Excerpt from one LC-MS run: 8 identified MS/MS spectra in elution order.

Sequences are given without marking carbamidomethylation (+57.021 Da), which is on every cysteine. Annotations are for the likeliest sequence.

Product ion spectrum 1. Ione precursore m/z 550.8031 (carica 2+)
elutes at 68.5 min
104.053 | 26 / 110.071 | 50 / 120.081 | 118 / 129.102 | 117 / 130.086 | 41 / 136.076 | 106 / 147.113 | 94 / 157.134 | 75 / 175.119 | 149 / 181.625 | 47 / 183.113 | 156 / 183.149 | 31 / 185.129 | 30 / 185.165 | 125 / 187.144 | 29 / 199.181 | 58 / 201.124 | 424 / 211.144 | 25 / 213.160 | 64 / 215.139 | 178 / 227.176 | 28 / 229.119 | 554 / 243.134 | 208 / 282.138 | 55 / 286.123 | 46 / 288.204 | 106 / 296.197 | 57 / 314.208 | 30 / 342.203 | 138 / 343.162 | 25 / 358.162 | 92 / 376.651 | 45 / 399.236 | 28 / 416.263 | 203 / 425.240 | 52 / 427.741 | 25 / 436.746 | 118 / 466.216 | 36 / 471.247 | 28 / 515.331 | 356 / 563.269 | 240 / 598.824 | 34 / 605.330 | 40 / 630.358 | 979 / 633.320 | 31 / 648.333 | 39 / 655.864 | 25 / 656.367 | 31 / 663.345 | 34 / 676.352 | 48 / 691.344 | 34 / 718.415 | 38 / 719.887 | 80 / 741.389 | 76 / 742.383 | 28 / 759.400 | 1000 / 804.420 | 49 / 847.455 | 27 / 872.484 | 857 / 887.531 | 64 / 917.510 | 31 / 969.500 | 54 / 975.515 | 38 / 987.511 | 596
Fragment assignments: 175.119 y1+ +R, 288.204 y2+ +L, 416.263 y3+ +Q, 515.331 y4+ +V, 630.358 y5+ +D, 759.400 y6+ +E, 872.484 y7+ +L, 436.746 y7++, 987.511 y8+ +D, 229.119 b2+ +LD, 342.203 b3+ +L, 471.247 b4+ +E, 399.236 y3-NH3+, 741.389 y6-H2O+, 427.741 y7-H2O++, 969.500 y8-H2O+, 201.124 a2+, 314.208 a3+, 215.139 internal-LE-CO, 243.134 internal-LE, 343.162 internal-DVQ, 358.162 internal-DLE
Putative IDs:
1. LDLEDVQLR (secure)
Backbone bonds with an ion: 8 of 8
Taxon: Cricetulus griseus
Measured neutral mass: 1099.592 Da
Probably mixed in: LKAEYLEQLPGMMK, charge 3, m/z 550.96; its peaks: 147.113 y1+, 466.216 y4+, 563.269 y5+, 605.330 b5+, 676.352 y6+, 718.415 b6+, 847.455 b7+, 975.515 b8+

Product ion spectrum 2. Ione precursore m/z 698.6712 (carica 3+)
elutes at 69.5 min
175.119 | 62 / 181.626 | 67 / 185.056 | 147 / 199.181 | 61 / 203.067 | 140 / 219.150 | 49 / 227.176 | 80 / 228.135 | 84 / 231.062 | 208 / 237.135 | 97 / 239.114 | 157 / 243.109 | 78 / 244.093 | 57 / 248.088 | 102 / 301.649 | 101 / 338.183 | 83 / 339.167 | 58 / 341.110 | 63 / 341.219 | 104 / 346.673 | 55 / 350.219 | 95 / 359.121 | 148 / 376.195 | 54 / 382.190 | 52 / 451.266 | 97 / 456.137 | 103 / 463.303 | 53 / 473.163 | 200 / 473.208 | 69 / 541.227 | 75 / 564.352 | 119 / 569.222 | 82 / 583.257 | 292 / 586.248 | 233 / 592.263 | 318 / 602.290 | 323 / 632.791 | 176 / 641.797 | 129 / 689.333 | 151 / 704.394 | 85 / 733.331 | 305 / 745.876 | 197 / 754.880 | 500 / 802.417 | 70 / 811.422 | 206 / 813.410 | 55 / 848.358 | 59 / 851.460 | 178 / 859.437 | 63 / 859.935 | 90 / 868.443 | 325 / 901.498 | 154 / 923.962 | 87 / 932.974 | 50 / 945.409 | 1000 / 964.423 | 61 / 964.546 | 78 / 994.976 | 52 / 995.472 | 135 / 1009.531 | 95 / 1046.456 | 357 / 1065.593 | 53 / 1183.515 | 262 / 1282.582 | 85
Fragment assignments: 175.119 y1+ +R, 376.195 y3+ +NS, 602.290 y5+ +PE, 301.649 y5++, 733.331 y6+ +M, 848.358 y7+ +D, 945.409 y8+ +P, 473.208 y8++, 1046.456 y9+ +T, 1183.515 y10+ +H, 592.263 y10++, 1282.582 y11+ +V, 641.797 y11++, 754.880 y13++ +LL, 811.422 y14++ +L, 868.443 y15++ +N, 231.062 b2+ +DD, 359.121 b3+ +Q, 473.163 b4+ +N, 586.248 b5+ +L, 583.257 y10-H2O++, 632.791 y11-H2O++, 689.333 y12-H2O++, 745.876 y13-H2O++, 802.417 y14-H2O++, 859.437 y15-H2O++, 859.935 y15-NH3++, 923.962 y16-NH3++, 341.110 b3-H2O+, 456.137 b4-NH3+, 569.222 b5-NH3+, 203.067 a2+, 199.181 internal-LL-CO, 227.176 internal-LL, 228.135 internal-NL, 237.135 internal-VH, 239.114 internal-HT, 243.109 internal-QN, 244.093 internal-DQ, 338.183 internal-VHT, 341.219 internal-NLL, 350.219 internal-LVH, 451.266 internal-LVHT, 463.303 internal-LLVH
Putative IDs:
1. DDQNLLLVHTPDMPENSR (secure)
Backbone bonds with an ion: 13 of 17
Measured neutral mass: 2092.992 Da

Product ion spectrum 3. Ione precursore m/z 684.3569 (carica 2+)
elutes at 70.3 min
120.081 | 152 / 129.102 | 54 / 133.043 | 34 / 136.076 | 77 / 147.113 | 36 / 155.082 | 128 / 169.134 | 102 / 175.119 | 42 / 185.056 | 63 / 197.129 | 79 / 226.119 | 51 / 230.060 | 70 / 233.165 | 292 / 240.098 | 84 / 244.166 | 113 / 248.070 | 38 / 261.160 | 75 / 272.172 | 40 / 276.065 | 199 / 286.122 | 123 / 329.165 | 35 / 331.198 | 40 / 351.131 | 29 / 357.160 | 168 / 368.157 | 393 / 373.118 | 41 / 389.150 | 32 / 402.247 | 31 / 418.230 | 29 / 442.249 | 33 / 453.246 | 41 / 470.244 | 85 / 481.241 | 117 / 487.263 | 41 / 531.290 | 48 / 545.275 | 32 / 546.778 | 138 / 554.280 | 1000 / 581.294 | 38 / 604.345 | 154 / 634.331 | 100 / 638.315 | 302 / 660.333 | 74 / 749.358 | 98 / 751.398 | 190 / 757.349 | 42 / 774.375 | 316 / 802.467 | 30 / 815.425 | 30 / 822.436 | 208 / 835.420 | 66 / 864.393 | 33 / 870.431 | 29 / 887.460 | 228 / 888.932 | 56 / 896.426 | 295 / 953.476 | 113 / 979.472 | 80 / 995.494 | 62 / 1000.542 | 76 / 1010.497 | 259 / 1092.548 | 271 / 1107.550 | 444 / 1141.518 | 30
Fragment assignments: 147.113 y1+ +K, 244.166 y2+ +P, 331.198 y3+ +S, 418.230 y4+ +S, 581.294 y5+ +Y, 638.315 y6+ +G, 751.398 y7+ +I, 822.436 y8+ +A, 953.476 y9+ +M, 1010.497 y10+ +G, 1107.550 y11+ +P, 554.280 y11++, 261.160 b2+ +FL, 129.102 y1-H2O+, 545.275 y11-H2O++, 233.165 a2+, 155.082 internal-PG, 286.122 internal-PGM, 357.160 internal-PGMA, 470.244 internal-PGMAI, 120.081 Imm-F, 136.076 Imm-Y
Putative IDs:
1. FLPGMAIGYSSPK (secure)
Backbone bonds with an ion: 11 of 12
Measured neutral mass: 1366.699 Da

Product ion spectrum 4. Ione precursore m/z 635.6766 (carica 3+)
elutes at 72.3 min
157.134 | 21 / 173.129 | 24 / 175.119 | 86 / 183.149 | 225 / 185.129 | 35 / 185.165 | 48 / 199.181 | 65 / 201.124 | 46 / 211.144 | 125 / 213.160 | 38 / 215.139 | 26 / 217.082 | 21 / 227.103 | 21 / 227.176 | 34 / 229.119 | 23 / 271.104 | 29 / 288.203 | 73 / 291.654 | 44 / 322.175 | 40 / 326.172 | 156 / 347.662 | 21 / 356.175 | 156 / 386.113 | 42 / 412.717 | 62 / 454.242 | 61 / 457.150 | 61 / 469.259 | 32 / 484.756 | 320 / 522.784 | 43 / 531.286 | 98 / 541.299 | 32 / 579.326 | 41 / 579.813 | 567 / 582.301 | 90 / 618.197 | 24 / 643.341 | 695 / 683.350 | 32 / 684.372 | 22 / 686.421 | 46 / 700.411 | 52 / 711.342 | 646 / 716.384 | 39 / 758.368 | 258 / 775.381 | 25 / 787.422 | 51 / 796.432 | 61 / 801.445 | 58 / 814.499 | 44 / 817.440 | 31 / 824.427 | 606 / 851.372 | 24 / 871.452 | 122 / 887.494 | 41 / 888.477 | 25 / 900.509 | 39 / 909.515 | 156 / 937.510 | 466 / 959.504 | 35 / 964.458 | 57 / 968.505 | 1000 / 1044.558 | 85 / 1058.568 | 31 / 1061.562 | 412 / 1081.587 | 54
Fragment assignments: 175.119 y1+ +R, 288.203 y2+ +I, 643.341 y5+ +PEE, 322.175 y5++, 758.368 y6+ +D, 871.452 y7+ +L, 968.505 y8+ +P, 484.756 y8++, 1081.587 y9+ +L, 541.299 y9++, 454.242 b4+, 582.301 b5+ +Q, 291.654 b5++, 711.342 b6+ +E, 356.175 b6++, 824.427 b7+ +L, 412.717 b7++, 937.510 b8+ +L, 469.259 b8++, 347.662 b6-NH3++, 683.350 a6+, 796.432 a7+, 909.515 a8+, 183.149 internal-LP-CO, 199.181 internal-LL-CO, 201.124 internal-LD-CO, 211.144 internal-LP, 227.103 internal-PE, 227.176 internal-LL, 229.119 internal-LD, 326.172 internal-PLD
Putative IDs:
1. RAPEQELLPLDPEEIR (secure)
Backbone bonds with an ion: 10 of 15
Measured neutral mass: 1904.008 Da

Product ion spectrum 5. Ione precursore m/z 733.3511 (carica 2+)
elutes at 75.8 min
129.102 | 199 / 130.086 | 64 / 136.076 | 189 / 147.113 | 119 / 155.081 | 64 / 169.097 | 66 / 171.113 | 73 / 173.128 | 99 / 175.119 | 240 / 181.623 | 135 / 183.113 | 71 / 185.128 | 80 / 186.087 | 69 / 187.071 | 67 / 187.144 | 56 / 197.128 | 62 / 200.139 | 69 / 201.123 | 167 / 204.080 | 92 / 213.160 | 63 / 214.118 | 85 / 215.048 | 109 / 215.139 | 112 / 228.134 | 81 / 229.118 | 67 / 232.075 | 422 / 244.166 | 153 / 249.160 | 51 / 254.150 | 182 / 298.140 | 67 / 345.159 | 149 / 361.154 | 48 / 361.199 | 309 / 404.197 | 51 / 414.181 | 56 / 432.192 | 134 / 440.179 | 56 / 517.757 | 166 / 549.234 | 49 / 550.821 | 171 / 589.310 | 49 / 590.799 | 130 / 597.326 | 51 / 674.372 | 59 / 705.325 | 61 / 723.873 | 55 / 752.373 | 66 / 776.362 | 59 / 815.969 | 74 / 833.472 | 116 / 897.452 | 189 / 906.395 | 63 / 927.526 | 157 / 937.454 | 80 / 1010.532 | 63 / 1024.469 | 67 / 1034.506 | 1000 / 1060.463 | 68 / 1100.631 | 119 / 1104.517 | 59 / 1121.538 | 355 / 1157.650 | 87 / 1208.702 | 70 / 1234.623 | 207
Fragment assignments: 175.119 y1+ +R, 361.199 y2+ +W, 589.310 y4+ +LD, 752.373 y5+ +Y, 937.454 y7+ +GQ, 1034.506 y8+ +P, 517.757 y8++, 1121.538 y9+ +S, 1234.623 y10+ +L, 232.075 b2+ +AC, 345.159 b3+ +L, 432.192 b4+ +S, 1104.517 y9-NH3+, 414.181 b4-H2O+, 204.080 a2+, 404.197 a4+, 155.081 internal-PG, 173.128 internal-LS-CO, 183.113 internal-LS-H2O, 186.087 internal-GQ, 201.123 internal-LS, 229.118 internal-LD, 361.154 internal-CLS, 136.076 Imm-Y
Putative IDs:
1. ACLSPGQYLDWR (secure)
Backbone bonds with an ion: 8 of 11
Measured neutral mass: 1464.688 Da

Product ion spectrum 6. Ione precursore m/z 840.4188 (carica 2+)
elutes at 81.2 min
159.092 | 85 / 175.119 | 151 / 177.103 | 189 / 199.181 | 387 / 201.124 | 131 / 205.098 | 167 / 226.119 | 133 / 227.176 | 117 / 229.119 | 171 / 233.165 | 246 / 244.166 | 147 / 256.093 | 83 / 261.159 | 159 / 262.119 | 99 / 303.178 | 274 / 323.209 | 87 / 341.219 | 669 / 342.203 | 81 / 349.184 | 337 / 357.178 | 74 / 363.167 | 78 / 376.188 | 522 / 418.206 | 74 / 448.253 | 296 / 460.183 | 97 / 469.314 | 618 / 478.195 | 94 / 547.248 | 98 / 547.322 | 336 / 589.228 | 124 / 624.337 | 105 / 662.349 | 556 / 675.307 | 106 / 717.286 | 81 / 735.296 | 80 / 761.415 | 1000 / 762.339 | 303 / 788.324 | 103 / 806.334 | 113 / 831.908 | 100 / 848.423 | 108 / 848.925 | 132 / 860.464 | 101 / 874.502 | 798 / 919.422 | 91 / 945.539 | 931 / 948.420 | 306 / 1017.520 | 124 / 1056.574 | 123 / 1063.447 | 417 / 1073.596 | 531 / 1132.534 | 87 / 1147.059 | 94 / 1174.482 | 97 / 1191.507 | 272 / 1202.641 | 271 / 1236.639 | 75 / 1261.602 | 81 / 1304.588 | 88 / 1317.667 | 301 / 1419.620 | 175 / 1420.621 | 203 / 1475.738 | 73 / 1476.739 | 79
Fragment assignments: 175.119 y1+ +R, 349.184 y3+ +SS, 448.253 y4+ +V, 547.322 y5+ +V, 662.349 y6+ +D, 761.415 y7+ +V, 874.502 y8+ +I, 945.539 y9+ +A, 1073.596 y10+ +Q, 1202.641 y11+ +E, 1317.667 y12+ +D, 1475.738 y14+ +GT, 205.098 b2+ +GF, 262.119 b3+ +G, 363.167 b4+ +T, 478.195 b5+ +D, 735.296 b7+ +EQ, 806.334 b8+ +A, 919.422 b9+ +I, 1056.574 y10-NH3+, 460.183 b5-H2O+, 589.228 b6-H2O+, 717.286 b7-H2O+, 788.324 b8-H2O+, 177.103 a2+, 831.908 precursor-NH3++, 1476.739 y14+ iso1
Putative IDs:
1. GFGTDEQAIVDVVSSR (secure)
Backbone bonds with an ion: 13 of 15
Measured neutral mass: 1678.823 Da
Probably mixed in: IFDLQDWSQEDQR, charge 2, m/z 840.39; its peaks: 261.159 b2+, 303.178 y2+, 376.188 b3+, 418.206 y3+, 547.248 y4+, 675.307 y5+, 762.339 y6+, 948.420 y7+, 1063.447 y8+, 1191.507 y9+, 1304.588 y10+, 1419.620 y11+

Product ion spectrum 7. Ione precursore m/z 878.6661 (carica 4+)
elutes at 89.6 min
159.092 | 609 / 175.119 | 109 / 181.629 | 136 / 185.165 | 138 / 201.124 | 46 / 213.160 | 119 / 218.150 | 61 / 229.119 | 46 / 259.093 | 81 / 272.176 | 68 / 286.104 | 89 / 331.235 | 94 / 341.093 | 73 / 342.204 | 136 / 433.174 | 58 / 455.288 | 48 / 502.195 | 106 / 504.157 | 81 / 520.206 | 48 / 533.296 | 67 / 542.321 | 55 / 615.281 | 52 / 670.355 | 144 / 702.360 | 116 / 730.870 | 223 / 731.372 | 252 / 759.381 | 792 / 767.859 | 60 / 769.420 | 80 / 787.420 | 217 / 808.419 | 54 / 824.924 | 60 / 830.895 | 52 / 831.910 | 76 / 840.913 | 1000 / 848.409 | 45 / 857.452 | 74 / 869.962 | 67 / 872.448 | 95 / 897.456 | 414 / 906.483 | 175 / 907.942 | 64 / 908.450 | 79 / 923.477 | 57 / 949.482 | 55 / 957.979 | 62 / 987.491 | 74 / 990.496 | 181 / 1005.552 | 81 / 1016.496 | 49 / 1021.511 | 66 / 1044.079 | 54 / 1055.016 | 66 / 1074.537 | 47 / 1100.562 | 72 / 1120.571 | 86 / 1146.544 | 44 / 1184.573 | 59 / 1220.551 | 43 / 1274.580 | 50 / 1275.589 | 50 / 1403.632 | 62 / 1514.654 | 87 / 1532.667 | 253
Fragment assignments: 218.150 y2+ +AK, 331.235 y3+ +L, 533.296 y5+ +SD, 670.355 y6+ +H, 769.420 y7+ +V, 906.483 y8+ +H, 1005.552 y9+ +V, 1120.571 y10+ +D, 702.360 y12++ +PW, 730.870 y13++ +G, 759.381 y14++ +G, 840.913 y15++ +Y, 897.456 y16++ +L, 990.496 y17++ +W, 1055.016 y18++ +E, 213.160 b2+ +LV, 342.204 b3+ +E, 455.288 b4+ +L, 542.321 b5+ +S, 787.420 b8+ +SGT, 1016.496 b11+ +GGD, 1274.580 b13+ +EE, 1403.632 b14+ +E, 1532.667 b15+ +E, 201.124 y2-NH3+, 831.910 y15-H2O++, 1514.654 b15-H2O+, 185.165 a2+, 229.119 internal-VE, 259.093 internal-EE, 159.092 Imm-W, 731.372 y13++ iso1, 1275.589 b13+ iso1
Putative IDs:
1. LVELSSGTGGDEEEEWLYGGPWDVHVHSDLAK (secure)
Backbone bonds with an ion: 22 of 31
Taxon: Cricetulus griseus
Measured neutral mass: 3510.635 Da

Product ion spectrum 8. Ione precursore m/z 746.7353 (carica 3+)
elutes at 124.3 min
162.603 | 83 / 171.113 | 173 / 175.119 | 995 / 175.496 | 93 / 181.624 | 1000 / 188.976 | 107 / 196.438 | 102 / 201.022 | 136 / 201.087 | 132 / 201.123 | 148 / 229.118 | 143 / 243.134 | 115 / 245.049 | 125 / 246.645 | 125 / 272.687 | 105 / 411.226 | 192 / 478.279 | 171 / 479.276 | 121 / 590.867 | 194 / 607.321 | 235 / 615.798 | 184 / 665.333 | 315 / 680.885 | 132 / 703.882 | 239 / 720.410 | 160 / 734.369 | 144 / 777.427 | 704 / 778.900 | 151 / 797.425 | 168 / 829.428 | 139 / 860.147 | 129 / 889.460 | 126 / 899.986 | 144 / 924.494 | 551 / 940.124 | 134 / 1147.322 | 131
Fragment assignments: 175.119 y1+ +R, 478.279 y4+ +GVF, 607.321 y5+ +E, 720.410 y6+ +L, 777.427 y7+ +G, 924.494 y8+ +F, 171.113 b2+ +AV, 734.369 b7+, 411.226 internal-PALE
Putative IDs:
1. AVFTDSLVPALEAFGLEGVFR (probable)
Backbone bonds with an ion: 8 of 20
Measured neutral mass: 2237.184 Da

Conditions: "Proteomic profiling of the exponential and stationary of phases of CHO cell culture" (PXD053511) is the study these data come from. The sample was sourced from Cricetulus griseus. A non-antibody-producing CHO-K1GS cell line was grown in shake flasks to compare the proteome of exponential and stationary growth phases. Cells were harvested at 96 h (exponential, n = 4 flasks) and at 168 h (stationary, n = 4 flasks) after seeding. Sample conditions: strain: CHO-K1GS (non-antibody producing); material: cell pellet; medium: CD FortiCHO with 4 mM L-glutamine; treatment: cycloheximide before harvest; dose: 100 µg/ml for 5 min; time: 96 h (exponential phase). Proteins were cut into peptides with trypsin. Spectra were recorded on Orbitrap Eclipse using HCD fragmentation.